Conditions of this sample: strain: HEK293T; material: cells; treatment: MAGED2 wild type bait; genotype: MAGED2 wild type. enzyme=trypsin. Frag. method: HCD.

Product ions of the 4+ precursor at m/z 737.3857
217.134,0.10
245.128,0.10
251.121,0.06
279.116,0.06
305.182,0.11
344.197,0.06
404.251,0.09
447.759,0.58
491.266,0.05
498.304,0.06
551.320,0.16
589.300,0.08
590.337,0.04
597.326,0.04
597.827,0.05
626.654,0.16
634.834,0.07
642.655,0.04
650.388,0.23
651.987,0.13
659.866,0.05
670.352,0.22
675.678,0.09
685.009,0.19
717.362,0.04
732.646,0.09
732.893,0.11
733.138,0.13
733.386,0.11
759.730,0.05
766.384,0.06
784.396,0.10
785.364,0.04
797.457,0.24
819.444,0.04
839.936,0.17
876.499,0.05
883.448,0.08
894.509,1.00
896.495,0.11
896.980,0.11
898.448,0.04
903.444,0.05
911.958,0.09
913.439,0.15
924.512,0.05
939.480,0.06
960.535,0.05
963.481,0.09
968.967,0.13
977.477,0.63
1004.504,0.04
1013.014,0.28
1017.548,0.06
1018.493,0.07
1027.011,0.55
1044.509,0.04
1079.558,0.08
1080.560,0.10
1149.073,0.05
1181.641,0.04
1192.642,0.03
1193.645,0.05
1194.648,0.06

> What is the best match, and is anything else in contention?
{"VRIEGDNENKLPREDGMVPFVFVGTK": "99%"}

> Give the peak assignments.
217.134 -> internal-PF-CO | 245.128 -> internal-PF | 305.182 -> y3 | 344.197 -> internal-VPF | 404.251 -> y4 | 447.759 -> y8^2 | 491.266 -> internal-PFVF | 498.304 -> b4 | 551.320 -> y5 | 589.300 -> b15^3 | 590.337 -> internal-PFVFV | 634.834 -> b11^2 | 650.388 -> y6 | 651.987 -> b17^3 | 670.352 -> b6 | 685.009 -> b18^3 | 717.362 -> b19^3 | 759.730 -> y20^3 | 766.384 -> b20^3 | 784.396 -> b7 | 797.457 -> y7 | 839.936 -> y15^2 | 876.499 -> y8-H2O | 883.448 -> b15^2 | 894.509 -> y8 | 903.444 -> b16-NH3^2 | 911.958 -> b16^2 | 913.439 -> b8 | 960.535 -> y17^2 | 968.967 -> b17-NH3^2 | 977.477 -> b17^2 | 1017.548 -> y18^2 | 1018.493 -> b18-NH3^2 | 1027.011 -> b18^2 | 1149.073 -> b20^2 | 1181.641 -> y11

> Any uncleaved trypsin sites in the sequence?
Cleavage was missed after R2, K10 and R13, for a total of 3.

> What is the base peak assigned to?
The signal at m/z 894.509 is annotated y8: the last 8 residues (PFVFVGTK), charge 1+.